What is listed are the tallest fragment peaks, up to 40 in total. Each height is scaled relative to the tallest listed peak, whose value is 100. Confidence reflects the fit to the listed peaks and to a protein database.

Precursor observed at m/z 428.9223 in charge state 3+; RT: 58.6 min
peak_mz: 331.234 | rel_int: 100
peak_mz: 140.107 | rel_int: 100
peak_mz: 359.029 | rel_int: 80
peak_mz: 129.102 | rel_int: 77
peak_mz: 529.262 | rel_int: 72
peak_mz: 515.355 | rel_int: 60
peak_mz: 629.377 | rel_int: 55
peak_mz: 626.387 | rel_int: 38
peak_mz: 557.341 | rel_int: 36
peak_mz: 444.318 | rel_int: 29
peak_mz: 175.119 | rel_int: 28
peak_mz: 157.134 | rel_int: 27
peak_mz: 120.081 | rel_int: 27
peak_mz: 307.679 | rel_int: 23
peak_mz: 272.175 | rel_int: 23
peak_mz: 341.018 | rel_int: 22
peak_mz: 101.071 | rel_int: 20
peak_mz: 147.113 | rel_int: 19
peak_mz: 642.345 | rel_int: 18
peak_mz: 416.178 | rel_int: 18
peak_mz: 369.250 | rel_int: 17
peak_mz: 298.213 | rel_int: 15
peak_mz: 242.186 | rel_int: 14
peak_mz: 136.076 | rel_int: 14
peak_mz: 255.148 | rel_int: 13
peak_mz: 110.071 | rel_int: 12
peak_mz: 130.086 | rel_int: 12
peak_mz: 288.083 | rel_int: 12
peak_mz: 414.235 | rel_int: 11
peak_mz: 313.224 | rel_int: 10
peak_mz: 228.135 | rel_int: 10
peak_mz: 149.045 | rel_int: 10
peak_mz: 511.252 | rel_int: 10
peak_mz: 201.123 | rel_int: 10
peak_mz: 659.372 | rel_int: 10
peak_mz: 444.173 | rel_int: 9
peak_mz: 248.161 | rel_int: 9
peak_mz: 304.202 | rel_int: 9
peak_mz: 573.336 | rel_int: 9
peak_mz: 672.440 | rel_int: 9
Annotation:
147.113: y1 +K
515.355: y5
529.262: b6
642.345: b7 +L
129.102: y1-H2O
130.086: y1-NH3
626.387: y6-NH3
511.252: b6-H2O
228.135: int(LGG)
369.250: int(VAVV)
414.235: int(TALQ)
101.071: imm. Q
Proposed peptides: {"ELGGTALQVAVVK": "90%"}
Modifications: none | Calculated monoisotopic mass: 1283.7449 Da | Matched intensity: 33% | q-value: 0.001 | Organism: Homo sapiens | Neutral mass: 1283.745 Da

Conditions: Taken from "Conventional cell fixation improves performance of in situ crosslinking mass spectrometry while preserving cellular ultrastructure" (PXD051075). The study covers Escherichia coli and Homo sapiens. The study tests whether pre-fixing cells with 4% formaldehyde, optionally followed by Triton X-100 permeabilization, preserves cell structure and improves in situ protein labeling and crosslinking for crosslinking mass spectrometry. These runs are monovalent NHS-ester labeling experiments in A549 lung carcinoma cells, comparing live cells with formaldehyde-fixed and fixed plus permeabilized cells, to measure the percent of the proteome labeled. Live, formaldehyde-fixed or fixed+permeabilized A549 cells labeled with 1 mM NHS ester for 30 min, Tris-quenched, formaldehyde reversed by boiling, SP3 cleanup, trypsin digest, C18 ZipTip; nanoLC C18 50 cm, Orbitrap Eclipse DDA stepped HCD. Recorded for this sample: strain: A549; material: cells; treatment: no fixation; dose: 1 mM labeling reagent; time: 30 min labeling; medium: Ham's F-12K with 10% FBS. Proteins were digested with trypsin. Acquisition: HCD on Orbitrap Eclipse.